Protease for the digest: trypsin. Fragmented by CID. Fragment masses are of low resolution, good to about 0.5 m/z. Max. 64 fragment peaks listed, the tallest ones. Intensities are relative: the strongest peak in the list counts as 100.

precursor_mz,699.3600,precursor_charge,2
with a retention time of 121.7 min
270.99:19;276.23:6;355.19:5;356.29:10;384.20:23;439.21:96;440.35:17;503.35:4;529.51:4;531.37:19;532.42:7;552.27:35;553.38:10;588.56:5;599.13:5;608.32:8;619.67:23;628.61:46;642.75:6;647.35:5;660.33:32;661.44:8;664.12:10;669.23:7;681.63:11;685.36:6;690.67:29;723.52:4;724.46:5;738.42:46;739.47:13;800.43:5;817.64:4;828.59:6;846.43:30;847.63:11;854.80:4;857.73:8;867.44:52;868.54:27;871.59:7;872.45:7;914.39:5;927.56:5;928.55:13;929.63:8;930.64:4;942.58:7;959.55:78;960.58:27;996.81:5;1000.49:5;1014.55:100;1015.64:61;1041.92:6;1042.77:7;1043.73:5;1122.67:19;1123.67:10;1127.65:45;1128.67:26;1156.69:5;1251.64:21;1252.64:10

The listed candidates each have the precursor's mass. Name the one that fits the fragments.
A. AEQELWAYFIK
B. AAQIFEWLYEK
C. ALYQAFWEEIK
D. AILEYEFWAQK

Pick B, AAQIFEWLYEK. Match counts for b and y ions: 4 for A, 17 for B, 2 for C and 4 for D.

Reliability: 99%
Assignments: 276.23: y2 +EK, 439.21: y3 +Y, 552.27: y4 +L, 738.42: y5 +W, 867.44: y6 +E, 1014.55: y7 +F, 1127.65: y8 +I, 628.61: y9(2+) +Q, 664.12: y10(2+) +A, 384.20: b4, 531.37: b5 +F, 660.33: b6 +E, 846.43: b7 +W, 959.55: b8 +L, 1122.67: b9 +Y, 1251.64: b10 +E, 942.58: b8-NH3, 356.29: a4, 503.35: a5, 690.67: precursor-H2O(2+), 440.35: y3 13C, 532.42: b5 13C, 553.38: y4 13C, 661.44: b6 13C, 739.47: y5 13C, 847.63: b7 13C, 868.54: y6 13C, 960.58: b8 13C, 1015.64: y7 13C, 1123.67: b9 13C, 1128.67: y8 13C, 1252.64: b10 13C